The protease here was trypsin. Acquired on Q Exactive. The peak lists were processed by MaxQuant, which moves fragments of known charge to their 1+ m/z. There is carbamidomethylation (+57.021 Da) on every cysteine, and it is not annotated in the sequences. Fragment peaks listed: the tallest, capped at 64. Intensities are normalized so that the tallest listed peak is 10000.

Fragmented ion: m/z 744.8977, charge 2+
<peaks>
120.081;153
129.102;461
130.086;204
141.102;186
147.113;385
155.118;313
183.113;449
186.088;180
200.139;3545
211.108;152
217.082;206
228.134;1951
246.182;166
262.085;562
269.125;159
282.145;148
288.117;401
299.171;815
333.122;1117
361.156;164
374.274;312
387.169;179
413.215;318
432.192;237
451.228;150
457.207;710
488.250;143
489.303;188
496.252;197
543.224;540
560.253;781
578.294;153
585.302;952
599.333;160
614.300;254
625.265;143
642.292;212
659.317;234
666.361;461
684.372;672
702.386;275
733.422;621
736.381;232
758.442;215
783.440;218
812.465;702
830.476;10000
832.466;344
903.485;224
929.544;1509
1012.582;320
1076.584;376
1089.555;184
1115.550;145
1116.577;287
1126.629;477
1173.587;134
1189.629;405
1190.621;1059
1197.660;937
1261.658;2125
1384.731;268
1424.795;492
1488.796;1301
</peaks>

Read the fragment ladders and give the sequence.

Precursor at m/z 744.8977 and 2+, hence neutral mass 1487.781 Da.

The y ions, taken from the C-terminus, build up from water plus a proton (19.018):
y1 147.113: +128.095 = K
y2 246.182: +99.069 = V
y3 374.274: +128.092 = K
y4 489.303: +115.029 = D
y6 733.422: +244.119 = a mass that would fit F + P, or L/I + M
y7 830.476: +97.054 = P
y8 929.544: +99.068 = V
y9 1076.584: +147.040 = M(+15.99)
y10 1190.621: +114.037 = N
y11 1261.658: +71.037 = A
What remains between the final y ion and the whole peptide (MH+)? 227.13 = a mass that would fit A + R, or L/I + N, or Q + V

With a proton (1.007) as the starting point, the b ladder from the N-terminus reads:
b2 228.134: +227.127 = a mass that would fit A + R, or L/I + N, or Q + V
b3 299.171: +71.037 = A
b4 413.215: +114.044 = N
b5 560.253: +147.038 = M(+15.99)
b6 659.317: +99.064 = V

Partial sequence: [227.127]ANM(ox)VP[244.119]DKVK.

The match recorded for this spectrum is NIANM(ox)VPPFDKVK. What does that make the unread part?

Gap 227.127 -> NI (227.127)
Gap 244.119 -> PF (244.121)
The whole peptide comes to 1487.781 Da, against 1487.781 measured.

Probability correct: 99%
Interpreted peaks:
* 147.113 = y1
* 246.182 = y2
* 374.274 = y3
* 489.303 = y4
* 733.422 = y6
* 830.476 = y7
* 929.544 = y8
* 1076.584 = y9
* 1190.621 = y10
* 1261.658 = y11
* 228.134 = b2
* 299.171 = b3
* 413.215 = b4
* 560.253 = b5
* 659.317 = b6
* 129.102 = y1-H2O
* 130.086 = y1-NH3
* 812.465 = y7-H2O
* 1012.582 = y9-CH4SO
* 1126.629 = y10-CH4SO
* 1173.587 = y10-NH3
* 1197.660 = y11-CH4SO
* 211.108 = b2-NH3
* 282.145 = b3-NH3
* 496.252 = b5-CH4SO
* 543.224 = b5-NH3
* 642.292 = b6-NH3
* 200.139 = a2
* 736.381 = parent-NH3(2+)
* 1488.796 = parent
* 186.088 = internal AN
* 262.085 = internal NM(ox)
* 333.122 = internal ANM(ox)
* 361.156 = internal NM(ox)V
* 432.192 = internal ANM(ox)V
* 457.207 = internal PPFD
* 488.250 = internal PFDK
* 585.302 = internal PPFDK
* 684.372 = internal PPFDKV
* 120.081 = Imm-F